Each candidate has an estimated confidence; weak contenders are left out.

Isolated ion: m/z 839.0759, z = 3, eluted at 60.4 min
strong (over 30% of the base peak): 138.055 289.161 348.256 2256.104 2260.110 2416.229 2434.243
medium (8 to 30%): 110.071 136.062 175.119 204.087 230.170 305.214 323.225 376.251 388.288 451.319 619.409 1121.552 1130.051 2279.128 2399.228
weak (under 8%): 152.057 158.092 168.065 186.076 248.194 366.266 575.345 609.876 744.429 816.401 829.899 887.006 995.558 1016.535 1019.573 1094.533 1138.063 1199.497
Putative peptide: (tmtpro)-AAQQT(ph)K(tmtpro)GSYMEVEDNR, probability 90%
Molecular formula: C90[13C]14H170N25[15N]4O38PS
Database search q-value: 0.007
From protein: Aquaporin-4 (Aqp4, P47863)
Location: 269-284
Species: Rattus norvegicus
Order not fixed by the main ion series: A2-Q3, Q4-T5, G7-D14
Interpreted peaks:
* 158.092 = y1-NH3
* 175.119 = y1
* 289.161 = y2
* 305.214 = tag ion
* 348.256 = a1
* 376.251 = b1
* 575.345 = b3
* 609.876 = b6-H3PO4 2+
* 816.401 = y11 2+
* 1199.497 = y10

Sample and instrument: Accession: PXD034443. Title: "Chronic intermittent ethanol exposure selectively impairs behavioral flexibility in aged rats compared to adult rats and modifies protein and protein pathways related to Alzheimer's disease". Origin (species): Rattus norvegicus. Sample conditions: material: hippocampus; time: aged (70 weeks old at start); extract: phosphopeptide enrichment; tmt mix: ethanol gavage and water gavage rats; fraction: 5. The protein sample was treated with trypsin for digestion. Measured on Q Exactive HF.